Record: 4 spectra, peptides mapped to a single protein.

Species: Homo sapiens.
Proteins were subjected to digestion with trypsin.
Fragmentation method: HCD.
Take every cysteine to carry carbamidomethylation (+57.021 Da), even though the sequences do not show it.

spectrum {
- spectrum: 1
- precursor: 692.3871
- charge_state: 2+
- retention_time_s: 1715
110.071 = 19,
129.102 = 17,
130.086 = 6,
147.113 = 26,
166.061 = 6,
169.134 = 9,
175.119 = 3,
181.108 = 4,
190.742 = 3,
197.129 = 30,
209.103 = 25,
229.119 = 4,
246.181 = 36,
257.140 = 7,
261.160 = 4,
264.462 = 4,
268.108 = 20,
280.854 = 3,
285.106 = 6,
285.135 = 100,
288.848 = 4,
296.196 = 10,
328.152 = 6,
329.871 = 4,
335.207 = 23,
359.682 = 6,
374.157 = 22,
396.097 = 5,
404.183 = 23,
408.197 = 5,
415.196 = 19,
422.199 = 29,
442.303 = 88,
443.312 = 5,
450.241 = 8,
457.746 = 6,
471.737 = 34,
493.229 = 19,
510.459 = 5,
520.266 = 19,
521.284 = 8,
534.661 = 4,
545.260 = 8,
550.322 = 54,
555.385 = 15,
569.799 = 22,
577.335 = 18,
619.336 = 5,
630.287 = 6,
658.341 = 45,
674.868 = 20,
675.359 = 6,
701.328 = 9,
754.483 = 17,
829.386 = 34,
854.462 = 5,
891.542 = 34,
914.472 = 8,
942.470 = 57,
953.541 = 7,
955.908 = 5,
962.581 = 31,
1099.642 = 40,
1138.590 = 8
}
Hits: {"FHHAHAQIPVVK": 0.99}
Peaks accounted for: y1+ (147.113), y2+ (246.181), y4+ (442.303), y5+ (555.385), y7+ (754.483), y8+ (891.542), y9+ (962.581), y10+ (1099.642), y10++ (550.322), b2+ (285.135), b4+ (493.229), b5+ (630.287), b6+ (701.328), b7+ (829.386), b7++ (415.196), b8+ (942.470), b8++ (471.737), b9++ (520.266), b10+ (1138.590), b10++ (569.799), b11++ (619.336), y1-H2O+ (129.102), y1-NH3+ (130.086), b3-H2O+ (404.183), a2+ (257.140), a8+ (914.472), internal PV-CO (169.134), internal HA-CO (181.108), internal PV (197.129), internal HA (209.103), internal PVV (296.196), internal AHAQ (408.197), imm H (110.071)

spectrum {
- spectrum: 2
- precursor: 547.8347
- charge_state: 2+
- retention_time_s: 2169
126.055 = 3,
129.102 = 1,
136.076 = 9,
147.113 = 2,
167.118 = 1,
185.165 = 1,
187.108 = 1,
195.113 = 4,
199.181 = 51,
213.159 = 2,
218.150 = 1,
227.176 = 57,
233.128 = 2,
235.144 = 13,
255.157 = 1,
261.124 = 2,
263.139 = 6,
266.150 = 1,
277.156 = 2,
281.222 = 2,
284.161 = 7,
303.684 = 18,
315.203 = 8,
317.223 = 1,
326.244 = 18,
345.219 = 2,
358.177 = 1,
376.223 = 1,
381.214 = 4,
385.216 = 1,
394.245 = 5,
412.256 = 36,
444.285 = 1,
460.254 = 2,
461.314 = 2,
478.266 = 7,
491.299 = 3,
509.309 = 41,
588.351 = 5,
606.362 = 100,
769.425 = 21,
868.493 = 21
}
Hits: {"LIVYPPPPAK": 0.99}
Peaks accounted for: y1+ (147.113), y2+ (218.150), y3+ (315.203), y4+ (412.256), y5+ (509.309), y5++ (255.157), y6+ (606.362), y6++ (303.684), y7+ (769.425), y7++ (385.216), y8+ (868.493), b2+ (227.176), b3+ (326.244), y1-H2O+ (129.102), y4-H2O+ (394.245), a2+ (199.181), internal PP-CO (167.118), internal IV-CO (185.165), internal PP (195.113), internal IV (213.159), internal YP-CO (233.128), internal VY-CO (235.144), internal YP (261.124), internal VY (263.139), internal PPA (266.150), internal YPP (358.177), internal IVY (376.223), internal PPPPA (460.254), imm Y (136.076)

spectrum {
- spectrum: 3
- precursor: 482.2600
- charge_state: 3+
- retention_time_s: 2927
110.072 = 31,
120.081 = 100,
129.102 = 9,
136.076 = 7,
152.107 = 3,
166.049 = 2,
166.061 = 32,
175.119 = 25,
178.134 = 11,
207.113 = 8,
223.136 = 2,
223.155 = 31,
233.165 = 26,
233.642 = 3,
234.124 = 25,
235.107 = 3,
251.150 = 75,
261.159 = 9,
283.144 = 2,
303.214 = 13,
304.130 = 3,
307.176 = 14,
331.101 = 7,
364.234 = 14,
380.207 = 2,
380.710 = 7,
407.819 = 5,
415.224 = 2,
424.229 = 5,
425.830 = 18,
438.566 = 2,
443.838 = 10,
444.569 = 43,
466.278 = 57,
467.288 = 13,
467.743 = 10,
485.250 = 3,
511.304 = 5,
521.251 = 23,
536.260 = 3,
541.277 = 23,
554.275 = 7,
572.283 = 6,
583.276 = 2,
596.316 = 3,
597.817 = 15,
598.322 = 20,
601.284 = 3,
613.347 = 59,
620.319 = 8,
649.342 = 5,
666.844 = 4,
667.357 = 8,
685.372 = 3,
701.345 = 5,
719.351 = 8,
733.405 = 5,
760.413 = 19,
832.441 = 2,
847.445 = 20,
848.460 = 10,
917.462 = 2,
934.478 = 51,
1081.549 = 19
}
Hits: {"IHIFSSFFYKR": 0.90}
Peaks accounted for: y1+ (175.119), y2+ (303.214), y3+ (466.278), y3++ (233.642), y4+ (613.347), y4++ (307.176), y5+ (760.413), y5++ (380.710), y6+ (847.445), y6++ (424.229), y7+ (934.478), y7++ (467.743), y8+ (1081.549), y8++ (541.277), y9++ (597.817), y10+++ (444.569), b2+ (251.150), b3+ (364.234), b4+ (511.304), b6+ (685.372), b7+ (832.441), y4-NH3+ (596.316), y6-H2O++ (415.224), b6-H2O+ (667.357), a2+ (223.155), internal FS-CO (207.113), internal IF-CO (233.165), internal FS (235.107), internal IF (261.159), internal HIFS (485.250), imm H (110.072), imm F (120.081), imm Y (136.076), y9++ isotope (598.322)

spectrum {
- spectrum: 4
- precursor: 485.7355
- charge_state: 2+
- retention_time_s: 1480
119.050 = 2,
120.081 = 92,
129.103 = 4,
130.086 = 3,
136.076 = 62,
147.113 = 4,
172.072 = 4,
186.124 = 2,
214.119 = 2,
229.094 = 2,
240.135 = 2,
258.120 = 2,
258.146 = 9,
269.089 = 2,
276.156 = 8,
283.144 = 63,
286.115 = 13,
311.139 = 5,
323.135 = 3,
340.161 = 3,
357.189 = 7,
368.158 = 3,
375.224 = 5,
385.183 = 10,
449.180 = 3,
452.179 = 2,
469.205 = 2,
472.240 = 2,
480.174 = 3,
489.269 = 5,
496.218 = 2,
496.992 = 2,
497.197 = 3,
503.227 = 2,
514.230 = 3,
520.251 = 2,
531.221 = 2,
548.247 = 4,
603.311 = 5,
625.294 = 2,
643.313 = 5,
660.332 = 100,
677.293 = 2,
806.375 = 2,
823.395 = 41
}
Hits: {"FYGNNVEK": 0.99}
Peaks accounted for: y1+ (147.113), y2+ (276.156), y3+ (375.224), y4+ (489.269), y5+ (603.311), y6+ (660.332), y7+ (823.395), b2+ (311.139), b3+ (368.158), y1-H2O+ (129.103), y1-NH3+ (130.086), y2-H2O+ (258.146), y4-NH3+ (472.240), y7-NH3+ (806.375), a2+ (283.144), internal GN (172.072), internal NV-CO (186.124), internal NV (214.119), internal NN (229.094), internal GNN (286.115), internal GNNV (385.183), internal YGNN (449.180), imm F (120.081), imm Y (136.076)

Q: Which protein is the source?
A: Sentrin-specific protease 6 (SENP6, Q9GZR1).

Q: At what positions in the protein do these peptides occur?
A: FHHAHAQIPVVK (137-148), FYGNNVEK (275-282), LIVYPPPPAK (654-663), IHIFSSFFYKR (707-717).

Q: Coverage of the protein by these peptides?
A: The sequence coverage is 41 of 1112 residues, equal to 4%.